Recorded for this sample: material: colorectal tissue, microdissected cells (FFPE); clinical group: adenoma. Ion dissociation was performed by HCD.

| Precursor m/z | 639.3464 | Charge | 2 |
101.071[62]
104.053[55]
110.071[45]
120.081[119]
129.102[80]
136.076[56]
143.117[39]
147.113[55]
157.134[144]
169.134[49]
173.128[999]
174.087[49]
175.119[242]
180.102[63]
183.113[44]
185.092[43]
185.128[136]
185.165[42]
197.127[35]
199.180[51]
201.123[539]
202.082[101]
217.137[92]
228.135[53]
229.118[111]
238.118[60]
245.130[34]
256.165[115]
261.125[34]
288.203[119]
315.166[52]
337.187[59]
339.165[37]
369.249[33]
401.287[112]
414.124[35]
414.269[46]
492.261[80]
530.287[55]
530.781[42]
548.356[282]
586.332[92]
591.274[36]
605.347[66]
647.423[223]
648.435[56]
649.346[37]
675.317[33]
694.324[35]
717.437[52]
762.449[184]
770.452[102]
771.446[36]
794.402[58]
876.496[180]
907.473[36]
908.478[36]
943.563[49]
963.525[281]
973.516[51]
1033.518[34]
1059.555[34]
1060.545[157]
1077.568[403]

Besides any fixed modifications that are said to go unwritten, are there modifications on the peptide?
No, there is none to report.

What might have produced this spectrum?
SLNSNDVFLLR (secure, 99%)

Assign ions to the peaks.
120.081 imm(F) | 173.128 a(2) | 174.087 int NS-CO | 175.119 y(1) | 183.113 b(2)-H2O | 201.123 b(2) | 202.082 int NS | 228.135 int LN | 288.203 y(2) | 315.166 b(3) | 401.287 y(3) | 530.287 y(9)-H2O^2 | 548.356 y(4) | 647.423 y(5) | 762.449 y(6) | 876.496 y(7) | 963.525 y(8) | 1059.555 y(9)-H2O | 1060.545 y(9)-NH3 | 1077.568 y(9)

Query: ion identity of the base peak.
The annotation at m/z 173.128 is a(2), which stands for the first 2 residues (SL), charge 1+, minus CO.